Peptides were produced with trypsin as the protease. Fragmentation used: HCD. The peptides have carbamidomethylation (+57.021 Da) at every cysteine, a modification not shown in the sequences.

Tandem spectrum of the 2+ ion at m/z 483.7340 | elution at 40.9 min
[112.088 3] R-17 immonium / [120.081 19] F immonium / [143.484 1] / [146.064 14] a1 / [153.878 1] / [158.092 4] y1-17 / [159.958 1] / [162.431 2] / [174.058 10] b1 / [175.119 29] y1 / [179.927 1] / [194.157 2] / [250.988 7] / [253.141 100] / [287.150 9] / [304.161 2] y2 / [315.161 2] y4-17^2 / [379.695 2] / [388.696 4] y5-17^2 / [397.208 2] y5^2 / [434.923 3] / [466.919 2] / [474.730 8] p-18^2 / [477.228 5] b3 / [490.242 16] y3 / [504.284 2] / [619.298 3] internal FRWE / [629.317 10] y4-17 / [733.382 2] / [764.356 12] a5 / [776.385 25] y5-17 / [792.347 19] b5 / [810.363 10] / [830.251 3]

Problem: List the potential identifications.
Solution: {"[Acetyl]-MFRWER": 0.95}

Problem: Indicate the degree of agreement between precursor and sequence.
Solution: Calc. m/z 483.7344, error -0.7 ppm.

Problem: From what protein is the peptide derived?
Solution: WD repeat-containing protein 54 (WDR54, Q9H977), residues 1 to 6.

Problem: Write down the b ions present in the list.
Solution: b1, b3 and b5.